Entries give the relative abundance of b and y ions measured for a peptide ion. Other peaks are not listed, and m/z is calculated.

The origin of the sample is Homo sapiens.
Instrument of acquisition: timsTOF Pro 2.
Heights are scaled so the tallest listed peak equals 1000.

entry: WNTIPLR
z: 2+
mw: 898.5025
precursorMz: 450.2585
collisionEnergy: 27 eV
mz: [288.203,301.130,385.256,402.177,498.340,599.388,713.430]
rel: [124,562,1000,259,112,1000,438]
label: ["y2","b2","y3","b3","y4","y5","y6"]

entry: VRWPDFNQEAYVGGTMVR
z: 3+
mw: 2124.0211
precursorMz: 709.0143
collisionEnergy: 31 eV
mz: [441.729,522.257,620.318,622.296,654.336,719.387,801.404,953.487,1172.548,1243.585]
rel: [1000,509,945,418,182,218,182,200,509,182]
label: ["y8^2","b8^2","y6","b10^2","b5","y7","b6","y9","b9","b10"]

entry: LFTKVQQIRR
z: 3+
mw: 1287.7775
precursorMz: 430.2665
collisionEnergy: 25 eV
mz: [261.160,350.714,362.207,400.248,464.296,514.820,572.363,588.354,589.371,700.421,799.490]
rel: [105,1000,428,876,486,895,200,743,105,219,200]
label: ["b2","y5^2","b3","y6^2","y7^2","y8^2","y4","y9^2","b5","y5","y6"]

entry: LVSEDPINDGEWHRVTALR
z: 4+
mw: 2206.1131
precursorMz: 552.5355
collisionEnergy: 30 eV
mz: [426.762,519.801,544.261,559.356,584.323,612.833,670.347,727.368,783.910,832.437]
rel: [526,710,605,329,487,763,658,1000,355,355]
label: ["y7^2","y8^2","b5","y5","y9^2","y10^2","y11^2","y12^2","y13^2","y14^2"]

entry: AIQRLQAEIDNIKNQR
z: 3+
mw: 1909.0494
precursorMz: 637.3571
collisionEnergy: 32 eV
mz: [209.114,303.178,355.719,386.725,417.220,444.238,455.759,469.288,500.780,512.301,545.315,569.814,582.372,626.836,658.399,710.431,772.442,781.468,863.471,887.469,910.510,1000.553,1023.595,1138.621,1200.633,1252.664]
rel: [266,140,259,294,455,581,399,336,602,357,1000,364,161,357,301,259,434,168,713,189,958,70,84,259,308,140]
label: ["y3^2","y2","b6^2","y6^2","y3","y7^2","b8^2","b4","y8^2","b9^2","y4","b10^2","b5","b11^2","y5","b6","y6","b7","y14^2","y7","b8","y8","b9","b10","y10","b11"]

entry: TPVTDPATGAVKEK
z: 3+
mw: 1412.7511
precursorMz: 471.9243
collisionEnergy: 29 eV
mz: [199.108,276.155,298.176,399.224,404.250,450.761,503.319,508.275,514.251,574.356,608.333,611.304,631.377,634.330,656.859,682.341,732.425,803.462,900.515,1015.542]
rel: [216,336,400,504,856,344,256,336,1000,448,392,344,680,80,216,400,96,224,584,176]
label: ["b2","y2","b3","b4","y3","y9^2","y4","y10^2","b5","y5","y12^2","b6","y6","b13^2","y13^2","b7","y7","y8","y9","y10"]

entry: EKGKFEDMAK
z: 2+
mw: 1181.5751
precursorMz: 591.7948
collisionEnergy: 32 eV
mz: [315.166,349.190,443.261,464.217,593.260,740.328,834.399,868.423,925.445,965.440]
rel: [493,206,618,81,191,1000,265,154,338,221]
label: ["b3","y3","b4","y4","y5","y6","b7","y7","y8","b8"]

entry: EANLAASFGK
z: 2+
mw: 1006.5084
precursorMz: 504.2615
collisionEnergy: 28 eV
mz: [204.134,315.130,351.203,428.214,438.235,499.251,509.272,580.309,657.320,693.393,804.389,807.436,878.473]
rel: [104,325,368,132,429,47,1000,812,170,123,113,269,208]
label: ["y2","b3","y3","b4","y4","b5","y5","y6","b7","y7","b8","y8","y9"]

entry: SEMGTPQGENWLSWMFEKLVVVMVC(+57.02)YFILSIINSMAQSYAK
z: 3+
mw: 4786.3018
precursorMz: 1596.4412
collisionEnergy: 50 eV
mz: [348.122,381.213,468.245,506.192,596.304,667.341,798.381,885.413,917.367,999.456,1004.997,1112.541,1176.045,1225.580,1225.625,1275.114,1312.657,1340.634,1470.184,1592.819]
rel: [356,386,1000,189,523,280,235,333,174,220,295,76,386,333,76,530,76,492,76,174]
label: ["b3","y3","y4","b5","y5","y6","y7","y8","b9","y9","y17^2","y10","b20^2","b21^2","y11","b22^2","y12","b23^2","b25^2","y27^2"]